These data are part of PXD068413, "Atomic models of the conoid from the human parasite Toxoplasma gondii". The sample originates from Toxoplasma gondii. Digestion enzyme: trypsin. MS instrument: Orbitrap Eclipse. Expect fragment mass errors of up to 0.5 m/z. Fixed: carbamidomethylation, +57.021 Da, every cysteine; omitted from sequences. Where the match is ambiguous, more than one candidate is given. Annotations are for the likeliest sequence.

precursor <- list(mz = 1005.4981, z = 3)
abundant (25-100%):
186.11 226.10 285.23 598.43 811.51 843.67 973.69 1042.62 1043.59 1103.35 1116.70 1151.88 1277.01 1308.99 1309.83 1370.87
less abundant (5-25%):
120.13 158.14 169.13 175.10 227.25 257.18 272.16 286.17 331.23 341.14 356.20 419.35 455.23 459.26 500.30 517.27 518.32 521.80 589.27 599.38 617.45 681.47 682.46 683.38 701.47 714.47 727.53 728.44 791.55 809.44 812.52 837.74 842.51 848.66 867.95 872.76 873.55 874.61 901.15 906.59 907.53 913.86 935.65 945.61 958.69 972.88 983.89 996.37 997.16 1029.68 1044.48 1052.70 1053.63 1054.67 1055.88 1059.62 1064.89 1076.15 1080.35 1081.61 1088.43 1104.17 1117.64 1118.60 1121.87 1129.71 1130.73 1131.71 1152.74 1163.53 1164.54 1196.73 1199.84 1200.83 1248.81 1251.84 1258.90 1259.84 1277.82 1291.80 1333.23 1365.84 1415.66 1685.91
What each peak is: 120.13 -> imm F | 158.14 -> y1-NH3 | 169.13 -> b2-H2O | 175.10 -> y1 | 500.30 -> b5-H2O | 598.43 -> y6 | 727.53 -> y7 | 728.44 -> y7 13C | 791.55 -> b8-H2O | 809.44 -> b8 | 874.61 -> y8 | 906.59 -> b9 | 945.61 -> y9 | 1042.62 -> y10 | 1043.59 -> y10 13C | 1103.35 -> y21²⁺ | 1129.71 -> y11 | 1130.73 -> y11 13C | 1151.88 -> y22²⁺ | 1199.84 -> b12
Match: VSPSFPPPPPPVEPQ[+0.9840]DSESPAFEPAALAR (0.70); or VSPSFPPPPPPVEPQDSESPAFEPAALAR selected as M+1 (0.10)